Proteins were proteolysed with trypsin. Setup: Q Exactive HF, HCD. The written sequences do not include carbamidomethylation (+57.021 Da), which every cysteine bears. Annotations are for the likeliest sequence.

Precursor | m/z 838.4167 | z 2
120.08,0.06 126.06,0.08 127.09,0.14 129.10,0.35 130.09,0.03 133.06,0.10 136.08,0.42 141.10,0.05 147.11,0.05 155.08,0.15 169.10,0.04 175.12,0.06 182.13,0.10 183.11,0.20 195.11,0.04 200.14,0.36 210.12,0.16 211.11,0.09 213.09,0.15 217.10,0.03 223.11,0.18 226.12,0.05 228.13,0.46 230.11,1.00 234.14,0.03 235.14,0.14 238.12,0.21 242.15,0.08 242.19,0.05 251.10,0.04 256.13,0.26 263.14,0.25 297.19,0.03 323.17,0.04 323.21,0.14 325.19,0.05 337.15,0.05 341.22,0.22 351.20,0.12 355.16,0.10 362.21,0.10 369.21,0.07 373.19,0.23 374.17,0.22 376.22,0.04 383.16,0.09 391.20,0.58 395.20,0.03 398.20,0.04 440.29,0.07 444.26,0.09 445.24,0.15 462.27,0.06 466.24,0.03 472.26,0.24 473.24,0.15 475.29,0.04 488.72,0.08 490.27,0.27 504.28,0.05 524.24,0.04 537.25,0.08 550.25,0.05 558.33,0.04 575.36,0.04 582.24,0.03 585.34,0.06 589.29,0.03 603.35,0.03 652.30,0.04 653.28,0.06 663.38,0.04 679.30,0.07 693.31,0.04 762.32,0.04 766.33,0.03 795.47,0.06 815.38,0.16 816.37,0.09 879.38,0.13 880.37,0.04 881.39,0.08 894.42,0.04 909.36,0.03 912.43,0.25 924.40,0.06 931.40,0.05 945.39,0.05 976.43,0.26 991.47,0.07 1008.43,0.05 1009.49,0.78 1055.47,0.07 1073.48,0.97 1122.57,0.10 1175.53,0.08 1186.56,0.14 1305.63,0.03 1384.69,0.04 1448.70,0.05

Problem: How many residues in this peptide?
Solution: Number of residues: 14.

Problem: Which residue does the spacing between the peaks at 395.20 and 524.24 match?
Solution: Measured gap 129.04 versus residue mass 129.04: a match to glutamate (E).

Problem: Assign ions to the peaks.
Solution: 129.10: y1-H2O; 130.09: y1-NH3; 136.08: imm(Y); 147.11: y1; 195.11: internal PP; 200.14: a2; 210.12: b2-H2O; 211.11: b2-NH3; 228.13: b2; 235.14: internal VY-CO; 263.14: internal VY; 362.21: internal VYV; 373.19: b3-H2O; 374.17: b3-NH3; 376.22: internal YVL; 391.20: b3; 395.20: y3; 462.27: a4; 472.26: b4-H2O; 473.24: b4-NH3; 475.29: internal VYVL; 488.72: y8++; 490.27: b4; 524.24: y4; 537.25: y9++; 550.25: internal PPPEE; 575.36: a5; 582.24: internal PPEEE; 585.34: b5-H2O; 589.29: y5-CH4SO; 603.35: b5; 653.28: y5; 679.30: internal PPPEEE; 815.38: y7-CH4SO; 879.38: y7; 912.43: y8-CH4SO; 976.43: y8; 1009.49: y9-CH4SO; 1055.47: y9-H2O; 1073.48: y9; 1122.57: y10-CH4SO; 1186.56: y10; 1448.70: y12

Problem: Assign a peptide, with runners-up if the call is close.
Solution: QVYVLPPPEEEM[Oxidation]TK [secure, 99%]

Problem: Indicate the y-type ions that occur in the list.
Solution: y1, y3, y4, y5, y7, y8, y9, y10 and y12.